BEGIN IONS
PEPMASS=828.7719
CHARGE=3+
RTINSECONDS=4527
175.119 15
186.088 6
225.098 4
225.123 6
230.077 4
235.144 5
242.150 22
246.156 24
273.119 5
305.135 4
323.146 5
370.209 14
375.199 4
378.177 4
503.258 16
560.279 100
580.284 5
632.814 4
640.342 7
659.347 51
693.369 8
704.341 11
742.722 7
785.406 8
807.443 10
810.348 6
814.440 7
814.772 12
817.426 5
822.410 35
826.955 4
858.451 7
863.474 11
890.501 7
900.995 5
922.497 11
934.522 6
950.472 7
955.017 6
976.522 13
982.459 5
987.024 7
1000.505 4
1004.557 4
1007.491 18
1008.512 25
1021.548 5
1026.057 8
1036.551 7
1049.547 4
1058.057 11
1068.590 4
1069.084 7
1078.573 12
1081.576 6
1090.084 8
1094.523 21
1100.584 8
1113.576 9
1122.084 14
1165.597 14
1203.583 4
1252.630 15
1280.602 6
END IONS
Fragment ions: y1 at 175.119; y6 at 704.341; y14++ at 858.451; y15++ at 922.497; y17++ at 1008.512; y18++ at 1058.057; y19++ at 1122.084; b2 at 242.150; b3 at 370.209; y6-CH4SO at 640.342; y15-CH4SO++ at 890.501; y17-CH4SO++ at 976.522; y18-CH4SO++ at 1026.057; y18-NH3++ at 1049.547; y19-CH4SO++ at 1090.084; y19-NH3++ at 1113.576; b2-NH3 at 225.123; b9-H2O at 1004.557; prec-CH4SO+++ at 807.443
Candidates, best first:
1. LQQVGDKPRPK(+43.01)TLFEPGEM(+15.99)VR | 0.20
2. LQQVGDKPRPK(+43.01)TLFEP(+15.99)GEMVR | 0.15
Neutral mass: 2483.294 Da

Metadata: The digest was prepared with trypsin. The peptide ions were fragmented by HCD; the mass spectrometer was Q Exactive HF.